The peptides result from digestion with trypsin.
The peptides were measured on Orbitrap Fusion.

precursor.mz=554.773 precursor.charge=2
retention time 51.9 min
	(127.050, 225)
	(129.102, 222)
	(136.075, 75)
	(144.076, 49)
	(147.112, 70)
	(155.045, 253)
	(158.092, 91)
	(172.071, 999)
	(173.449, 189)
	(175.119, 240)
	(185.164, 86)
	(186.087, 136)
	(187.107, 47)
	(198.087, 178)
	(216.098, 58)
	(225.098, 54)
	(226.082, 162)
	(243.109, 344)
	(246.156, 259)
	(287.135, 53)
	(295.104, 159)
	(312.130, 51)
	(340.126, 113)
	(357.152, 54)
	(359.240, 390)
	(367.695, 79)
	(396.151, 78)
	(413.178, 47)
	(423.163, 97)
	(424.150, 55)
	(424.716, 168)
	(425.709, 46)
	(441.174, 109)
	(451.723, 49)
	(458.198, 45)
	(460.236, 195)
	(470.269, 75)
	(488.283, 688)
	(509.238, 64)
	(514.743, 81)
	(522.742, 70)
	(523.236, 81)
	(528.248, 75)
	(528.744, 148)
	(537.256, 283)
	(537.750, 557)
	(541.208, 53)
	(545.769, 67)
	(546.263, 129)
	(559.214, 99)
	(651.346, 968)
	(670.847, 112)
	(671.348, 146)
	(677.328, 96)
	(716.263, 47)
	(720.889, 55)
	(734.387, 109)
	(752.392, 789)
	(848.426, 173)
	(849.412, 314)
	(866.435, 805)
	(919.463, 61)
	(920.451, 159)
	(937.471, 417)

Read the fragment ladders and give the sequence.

Precursor neutral mass is 1107.531 Da (m/z 554.773, charge state 2+).

Reading the y ions from the C-terminus, with water plus a proton (19.018) as the start:
y1 175.119: +156.101 = R
y2 246.156: +71.037 = A
y3 359.240: +113.084 = L/I
y4 488.283: +129.043 = E
y5 651.346: +163.063 = Y
y6 752.392: +101.046 = T
y7 866.435: +114.043 = N
y8 937.471: +71.036 = A
From the final y ion to the whole peptide (MH+): 171.07 = a gap, perhaps G + N

From the N-terminus, the b series, with one proton (1.007) as its origin:
b2 172.071: +171.064 = a gap, perhaps G + N
b3 243.109: +71.038 = A
b4 357.152: +114.043 = N
b5 458.198: +101.046 = T

The steps fix [gap 171.064]ANTYELAR, where a mass stands for residues that they leave open. Each L may be isoleucine.

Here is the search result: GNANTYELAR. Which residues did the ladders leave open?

The gap of 171.064 is GN, calculated 171.064.
Whole peptide: calculated 1107.531 Da, measured 1107.531.

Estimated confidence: 0.99
Peak assignments: 136.075 Y immonium | 144.076 a(2) | 155.045 b(2)-NH3 | 158.092 y(1)-NH3 | 172.071 b(2) | 175.119 y(1) | 186.087 int. NA | 198.087 int. NT-H2O | 216.098 int. NT | 225.098 b(3)-H2O | 226.082 b(3)-NH3 | 243.109 b(3) | 246.156 y(2) | 287.135 int. ANT | 340.126 b(4)-NH3 | 357.152 b(4) | 359.240 y(3) | 367.695 y(6)-H2O 2+ | 424.716 y(7)-H2O 2+ | 441.174 b(5)-NH3 | 458.198 b(5) | 460.236 y(8)-H2O 2+ | 470.269 y(4)-H2O | 488.283 y(4) | 545.769 precursor-H2O 2+ | 546.263 precursor-NH3 2+ | 651.346 y(5) | 734.387 y(6)-H2O | 752.392 y(6) | 848.426 y(7)-H2O | 849.412 y(7)-NH3 | 866.435 y(7) | 919.463 y(8)-H2O | 920.451 y(8)-NH3 | 937.471 y(8)